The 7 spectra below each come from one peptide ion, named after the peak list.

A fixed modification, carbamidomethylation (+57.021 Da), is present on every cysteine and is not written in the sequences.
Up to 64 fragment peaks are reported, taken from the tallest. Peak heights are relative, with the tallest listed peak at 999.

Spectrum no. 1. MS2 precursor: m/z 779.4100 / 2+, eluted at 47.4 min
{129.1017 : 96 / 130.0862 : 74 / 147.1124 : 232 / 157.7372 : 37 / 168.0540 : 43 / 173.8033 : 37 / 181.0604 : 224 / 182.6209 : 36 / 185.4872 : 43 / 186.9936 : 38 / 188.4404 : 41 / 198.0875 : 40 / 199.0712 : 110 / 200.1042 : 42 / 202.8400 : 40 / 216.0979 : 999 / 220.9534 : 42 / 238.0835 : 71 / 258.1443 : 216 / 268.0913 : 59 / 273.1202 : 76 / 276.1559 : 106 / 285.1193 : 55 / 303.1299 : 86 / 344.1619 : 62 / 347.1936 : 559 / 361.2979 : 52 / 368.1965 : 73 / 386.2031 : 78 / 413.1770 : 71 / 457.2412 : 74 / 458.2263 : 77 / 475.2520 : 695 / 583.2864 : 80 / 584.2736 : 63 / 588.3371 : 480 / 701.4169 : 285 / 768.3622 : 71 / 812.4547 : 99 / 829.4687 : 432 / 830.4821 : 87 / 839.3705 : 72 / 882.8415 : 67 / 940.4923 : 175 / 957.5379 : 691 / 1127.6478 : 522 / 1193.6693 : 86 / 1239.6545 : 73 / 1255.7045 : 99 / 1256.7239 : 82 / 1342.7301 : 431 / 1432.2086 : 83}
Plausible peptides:
- SQSQGIQQLLQAEK | 0.90
Monoisotopic mass: 1556.8158 Da
Matched intensity: 75%
Backbone bonds with an ion: 10 of 13
Measured neutral mass: 1556.805 Da
Assignments: 147.1124 y1, 276.1559 y2, 347.1936 y3, 475.2520 y4, 588.3371 y5, 701.4169 y6, 957.5379 y8, 1127.6478 y10, 1255.7045 y11, 1342.7301 y12, 216.0979 b2, 303.1299 b3, 129.1017 y1-H2O, 130.0862 y1-NH3, 258.1443 y2-H2O, 457.2412 y4-H2O, 458.2263 y4-NH3, 812.4547 y7-NH3, 198.0875 b2-H2O, 199.0712 b2-NH3, 285.1193 b3-H2O, 413.1770 b4-H2O, 583.2864 b6-H2O, 584.2736 b6-NH3, 200.1042 int. QA, 273.1202 int. SQG, 386.2031 int. SQGI

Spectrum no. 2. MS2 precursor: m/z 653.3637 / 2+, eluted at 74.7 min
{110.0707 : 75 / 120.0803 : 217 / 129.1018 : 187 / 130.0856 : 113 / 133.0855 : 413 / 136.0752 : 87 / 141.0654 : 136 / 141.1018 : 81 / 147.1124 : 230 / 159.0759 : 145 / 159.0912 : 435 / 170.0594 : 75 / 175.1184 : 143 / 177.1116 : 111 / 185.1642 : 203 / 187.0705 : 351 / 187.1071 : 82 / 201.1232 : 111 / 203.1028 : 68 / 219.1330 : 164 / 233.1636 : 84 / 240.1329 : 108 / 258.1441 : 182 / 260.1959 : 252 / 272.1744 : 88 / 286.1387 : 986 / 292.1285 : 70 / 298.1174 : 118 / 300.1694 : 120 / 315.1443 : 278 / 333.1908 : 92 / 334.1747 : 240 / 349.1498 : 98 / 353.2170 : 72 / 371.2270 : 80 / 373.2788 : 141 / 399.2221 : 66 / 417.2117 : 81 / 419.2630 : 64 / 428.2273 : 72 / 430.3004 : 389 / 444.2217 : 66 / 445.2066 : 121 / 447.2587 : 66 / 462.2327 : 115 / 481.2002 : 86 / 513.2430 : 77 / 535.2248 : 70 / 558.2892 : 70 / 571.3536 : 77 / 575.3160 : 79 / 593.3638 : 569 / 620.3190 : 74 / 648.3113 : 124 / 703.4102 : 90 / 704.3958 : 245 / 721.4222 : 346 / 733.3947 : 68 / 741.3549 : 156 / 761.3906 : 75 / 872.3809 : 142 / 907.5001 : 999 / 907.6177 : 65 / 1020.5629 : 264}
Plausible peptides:
- ADVIWQYGLLK | 0.99
Monoisotopic mass: 1304.7129 Da
Matched intensity: 63%
Backbone bonds with an ion: 9 of 10
Measured neutral mass: 1304.713 Da
Assignments: 147.1124 y1, 260.1959 y2, 373.2788 y3, 430.3004 y4, 593.3638 y5, 721.4222 y6, 907.5001 y7, 187.0705 b2, 286.1387 b3, 399.2221 b4, 129.1018 y1-H2O, 130.0856 y1-NH3, 704.3958 y6-NH3, 159.0759 a2, 258.1441 a3, 371.2270 a4, 272.1744 int. IW-CO, 292.1285 int. QY, 300.1694 int. IW, 315.1443 int. WQ, 334.1747 int. YGL, 349.1498 int. QYG, 428.2273 int. IWQ, 447.2587 int. YGLL, 462.2327 int. QYGL, 535.2248 int. WQYG, 136.0752 Y immonium, 159.0912 W immonium

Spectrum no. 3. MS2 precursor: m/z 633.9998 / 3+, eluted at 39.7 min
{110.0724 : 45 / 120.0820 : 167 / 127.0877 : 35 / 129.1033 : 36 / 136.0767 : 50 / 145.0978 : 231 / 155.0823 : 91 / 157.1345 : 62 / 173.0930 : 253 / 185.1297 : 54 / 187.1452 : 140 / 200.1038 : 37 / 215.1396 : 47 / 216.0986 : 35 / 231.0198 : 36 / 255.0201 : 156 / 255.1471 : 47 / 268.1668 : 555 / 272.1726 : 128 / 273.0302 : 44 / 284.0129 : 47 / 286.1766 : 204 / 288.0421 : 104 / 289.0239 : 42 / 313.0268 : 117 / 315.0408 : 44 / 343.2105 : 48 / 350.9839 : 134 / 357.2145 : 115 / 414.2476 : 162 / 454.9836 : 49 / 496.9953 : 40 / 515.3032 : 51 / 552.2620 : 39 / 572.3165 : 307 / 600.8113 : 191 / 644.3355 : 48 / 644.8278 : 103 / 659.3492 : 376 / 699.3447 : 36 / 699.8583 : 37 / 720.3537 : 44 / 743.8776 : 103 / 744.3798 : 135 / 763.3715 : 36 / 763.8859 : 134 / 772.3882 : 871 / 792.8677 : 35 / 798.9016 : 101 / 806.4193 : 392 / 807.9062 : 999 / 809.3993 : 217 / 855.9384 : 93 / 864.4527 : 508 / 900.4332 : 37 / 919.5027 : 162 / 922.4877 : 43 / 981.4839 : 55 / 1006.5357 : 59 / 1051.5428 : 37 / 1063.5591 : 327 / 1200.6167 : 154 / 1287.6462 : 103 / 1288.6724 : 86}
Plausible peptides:
- ATLAGAQSHGSIFSGTAAPR | 0.99
Monoisotopic mass: 1898.9599 Da
Matched intensity: 79%
Backbone bonds with an ion: 14 of 19
Measured neutral mass: 1898.978 Da
Assignments: 272.1726 y2, 343.2105 y3, 414.2476 y4, 572.3165 y6, 659.3492 y7, 806.4193 y8, 919.5027 y9, 1006.5357 y10, 1063.5591 y11, 1200.6167 y12, 600.8113 y12++, 1287.6462 y13, 772.3882 y16++, 807.9062 y17++, 864.4527 y18++, 173.0930 b2, 286.1766 b3, 357.2145 b4, 981.4839 b11, 743.8776 b16++, 255.1471 y2-NH3, 798.9016 y17-H2O++, 855.9384 y18-NH3++, 155.0823 b2-H2O, 268.1668 b3-H2O, 145.0978 a2, 157.1345 int. LA-CO, 185.1297 int. LA, 187.1452 int. TL-CO, 200.1038 int. AQ, 215.1396 int. TL, 216.0986 int. QS, 110.0724 H immonium, 120.0820 F immonium, 744.3798 b16++ iso1

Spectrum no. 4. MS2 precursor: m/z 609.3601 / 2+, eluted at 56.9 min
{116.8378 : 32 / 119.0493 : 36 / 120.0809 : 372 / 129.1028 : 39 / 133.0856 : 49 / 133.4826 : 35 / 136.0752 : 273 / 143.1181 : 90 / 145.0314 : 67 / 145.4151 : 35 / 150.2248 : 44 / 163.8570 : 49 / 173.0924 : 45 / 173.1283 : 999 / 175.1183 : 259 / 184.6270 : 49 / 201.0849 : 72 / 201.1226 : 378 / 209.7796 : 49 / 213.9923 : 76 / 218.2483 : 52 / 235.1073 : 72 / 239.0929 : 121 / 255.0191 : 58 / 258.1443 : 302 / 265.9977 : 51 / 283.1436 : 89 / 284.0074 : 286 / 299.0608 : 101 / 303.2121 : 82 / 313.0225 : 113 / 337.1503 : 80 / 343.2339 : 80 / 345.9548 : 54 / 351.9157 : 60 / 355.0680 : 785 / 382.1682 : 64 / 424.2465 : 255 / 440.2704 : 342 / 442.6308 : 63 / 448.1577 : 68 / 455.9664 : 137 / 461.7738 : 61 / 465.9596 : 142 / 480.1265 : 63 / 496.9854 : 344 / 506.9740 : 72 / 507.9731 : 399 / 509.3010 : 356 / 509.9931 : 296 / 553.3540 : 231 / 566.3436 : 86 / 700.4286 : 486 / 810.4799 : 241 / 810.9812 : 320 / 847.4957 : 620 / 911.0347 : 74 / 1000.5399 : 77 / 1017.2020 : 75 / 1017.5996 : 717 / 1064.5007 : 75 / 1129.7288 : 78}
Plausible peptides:
- SIGLFFLHKR | 0.99
Monoisotopic mass: 1216.7081 Da
Matched intensity: 48%
Backbone bonds with an ion: 8 of 9
Measured neutral mass: 1216.706 Da
Assignments: 175.1183 y1, 303.2121 y2, 440.2704 y3, 553.3540 y4, 700.4286 y5, 847.4957 y6, 424.2465 y6++, 1017.5996 y8, 509.3010 y8++, 201.1226 b2, 258.1443 b3, 173.1283 a2, 120.0809 F immonium

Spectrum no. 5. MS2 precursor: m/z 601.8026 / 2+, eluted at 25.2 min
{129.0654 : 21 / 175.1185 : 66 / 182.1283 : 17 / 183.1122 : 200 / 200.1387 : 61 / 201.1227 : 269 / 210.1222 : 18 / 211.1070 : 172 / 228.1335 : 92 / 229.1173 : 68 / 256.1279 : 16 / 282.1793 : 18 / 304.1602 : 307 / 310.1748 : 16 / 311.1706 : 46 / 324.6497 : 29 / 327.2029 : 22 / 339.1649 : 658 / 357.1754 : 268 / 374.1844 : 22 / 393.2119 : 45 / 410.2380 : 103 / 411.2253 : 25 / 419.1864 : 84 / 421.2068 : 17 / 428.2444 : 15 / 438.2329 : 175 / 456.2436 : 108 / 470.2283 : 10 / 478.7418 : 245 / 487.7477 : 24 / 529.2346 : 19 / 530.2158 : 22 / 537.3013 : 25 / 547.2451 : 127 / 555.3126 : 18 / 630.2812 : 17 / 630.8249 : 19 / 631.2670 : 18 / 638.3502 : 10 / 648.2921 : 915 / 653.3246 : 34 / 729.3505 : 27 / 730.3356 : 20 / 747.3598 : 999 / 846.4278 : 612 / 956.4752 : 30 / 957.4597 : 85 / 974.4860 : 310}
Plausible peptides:
- Q[Deamidated]VQVVTQDER | 0.99
Monoisotopic mass: 1201.5939 Da
Matched intensity: 91%
Backbone bonds with an ion: 8 of 9
Measured neutral mass: 1201.591 Da
Assignments: 175.1185 y1, 304.1602 y2, 419.1864 y3, 547.2451 y4, 648.2921 y5, 324.6497 y5++, 747.3598 y6, 374.1844 y6++, 846.4278 y7, 974.4860 y8, 487.7477 y8++, 229.1173 b2, 357.1754 b3, 456.2436 b4, 555.3126 b5, 529.2346 y4-H2O, 530.2158 y4-NH3, 630.2812 y5-H2O, 631.2670 y5-NH3, 729.3505 y6-H2O, 730.3356 y6-NH3, 956.4752 y8-H2O, 957.4597 y8-NH3, 478.7418 y8-H2O++, 211.1070 b2-H2O, 339.1649 b3-H2O, 438.2329 b4-H2O, 537.3013 b5-H2O, 638.3502 b6-H2O, 201.1227 a2, 200.1387 int. VQ-CO, 228.1335 int. VQ, 327.2029 int. VQV

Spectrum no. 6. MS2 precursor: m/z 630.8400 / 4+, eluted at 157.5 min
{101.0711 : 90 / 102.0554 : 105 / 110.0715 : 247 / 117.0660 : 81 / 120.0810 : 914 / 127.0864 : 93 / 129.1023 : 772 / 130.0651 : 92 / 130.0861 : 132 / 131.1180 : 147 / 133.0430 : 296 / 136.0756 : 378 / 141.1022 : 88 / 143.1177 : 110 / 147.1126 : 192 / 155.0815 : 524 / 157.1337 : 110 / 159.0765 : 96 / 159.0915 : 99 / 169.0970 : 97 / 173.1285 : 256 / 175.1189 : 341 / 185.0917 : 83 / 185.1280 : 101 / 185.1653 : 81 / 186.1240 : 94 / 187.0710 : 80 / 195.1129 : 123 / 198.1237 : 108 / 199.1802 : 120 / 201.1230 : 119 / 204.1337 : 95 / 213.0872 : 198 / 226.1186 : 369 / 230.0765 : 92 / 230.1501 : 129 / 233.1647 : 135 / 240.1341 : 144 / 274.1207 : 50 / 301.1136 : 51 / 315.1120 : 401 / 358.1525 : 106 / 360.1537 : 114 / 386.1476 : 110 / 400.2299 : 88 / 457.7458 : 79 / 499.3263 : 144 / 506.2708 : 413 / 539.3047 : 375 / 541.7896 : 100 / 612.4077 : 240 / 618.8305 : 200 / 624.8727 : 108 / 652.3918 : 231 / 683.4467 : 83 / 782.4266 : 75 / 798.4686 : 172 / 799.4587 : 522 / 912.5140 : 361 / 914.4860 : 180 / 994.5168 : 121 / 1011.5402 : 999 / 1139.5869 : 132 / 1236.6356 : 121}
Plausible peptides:
- KGTVLLADNVICPGAPDFLAHVRG | 0.99
Monoisotopic mass: 2519.3319 Da
Matched intensity: 71%
Backbone bonds with an ion: 14 of 23
Measured neutral mass: 2519.331 Da
Assignments: 539.3047 y5, 652.3918 y6, 799.4587 y7, 400.2299 y7++, 914.4860 y8, 457.7458 y8++, 1011.5402 y9, 506.2708 y9++, 541.7896 y10++, 1139.5869 y11, 1236.6356 y12, 618.8305 y12++, 186.1240 b2, 499.3263 b5, 612.4077 b6, 683.4467 b7, 798.4686 b8, 912.5140 b9, 782.4266 y7-NH3, 994.5168 y9-NH3, 169.0970 b2-NH3, 127.0864 int. PG-CO, 155.0815 int. PG, 157.1337 int. LA-CO, 159.0765 int. GT, 173.1285 int. TV-CO, 185.0917 int. PD-CO, 185.1280 int. LA, 187.0710 int. AD, 201.1230 int. TV, 213.0872 int. PD, 226.1186 int. PGA, 230.0765 int. DN, 274.1207 int. IC, 301.1136 int. ADN, 315.1120 int. CPG, 360.1537 int. PDF, 386.1476 int. CPGA, 110.0715 H immonium, 120.0810 F immonium, 133.0430 C(cam) immonium

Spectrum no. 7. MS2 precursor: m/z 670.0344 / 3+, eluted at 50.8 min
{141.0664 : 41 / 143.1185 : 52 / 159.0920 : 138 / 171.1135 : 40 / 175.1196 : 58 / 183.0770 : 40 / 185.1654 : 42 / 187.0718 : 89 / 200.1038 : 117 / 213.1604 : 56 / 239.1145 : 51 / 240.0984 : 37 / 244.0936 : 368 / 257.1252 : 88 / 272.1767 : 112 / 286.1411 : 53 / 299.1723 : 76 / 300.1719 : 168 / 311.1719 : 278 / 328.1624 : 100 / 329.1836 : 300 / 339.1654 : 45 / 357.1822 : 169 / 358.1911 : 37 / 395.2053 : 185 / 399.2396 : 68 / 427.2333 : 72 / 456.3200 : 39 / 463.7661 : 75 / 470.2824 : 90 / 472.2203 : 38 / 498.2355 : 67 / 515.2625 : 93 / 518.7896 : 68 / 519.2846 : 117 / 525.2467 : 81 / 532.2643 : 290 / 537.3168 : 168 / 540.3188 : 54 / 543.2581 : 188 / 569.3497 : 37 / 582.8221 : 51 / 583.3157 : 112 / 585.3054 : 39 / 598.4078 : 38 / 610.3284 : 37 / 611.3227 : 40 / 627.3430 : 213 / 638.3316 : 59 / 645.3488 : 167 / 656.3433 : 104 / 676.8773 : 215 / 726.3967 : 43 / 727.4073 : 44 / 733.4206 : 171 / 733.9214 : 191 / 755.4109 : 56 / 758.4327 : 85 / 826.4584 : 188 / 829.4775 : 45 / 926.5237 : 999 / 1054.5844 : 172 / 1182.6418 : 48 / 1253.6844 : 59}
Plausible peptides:
- ADGLWLVAQQPALIHGYR | 0.99
Monoisotopic mass: 2007.0690 Da
Matched intensity: 80%
Backbone bonds with an ion: 15 of 17
Measured neutral mass: 2007.081 Da
Assignments: 175.1196 y1, 395.2053 y3, 532.2643 y4, 645.3488 y5, 758.4327 y6, 829.4775 y7, 926.5237 y8, 463.7661 y8++, 1054.5844 y9, 1182.6418 y10, 1253.6844 y11, 627.3430 y11++, 676.8773 y12++, 733.4206 y13++, 187.0718 b2, 244.0936 b3, 357.1822 b4, 543.2581 b5, 656.3433 b6, 755.4109 b7, 519.2846 y9-NH3++, 583.3157 y10-NH3++, 339.1654 b4-H2O, 525.2467 b5-H2O, 638.3316 b6-H2O, 329.1836 a4, 515.2625 a5, 143.1185 int. GL-CO, 171.1135 int. GL, 185.1654 int. LV-CO, 200.1038 int. AQ, 213.1604 int. LV, 257.1252 int. QQ, 272.1767 int. LW-CO, 286.1411 int. DGL, 299.1723 int. VAQ, 300.1719 int. LW, 328.1624 int. AQQ, 399.2396 int. WLV, 427.2333 int. VAQQ, 472.2203 int. DGLW, 159.0920 W immonium, 733.9214 y13++ iso1

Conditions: Taxon: Homo sapiens. Fragmented by HCD.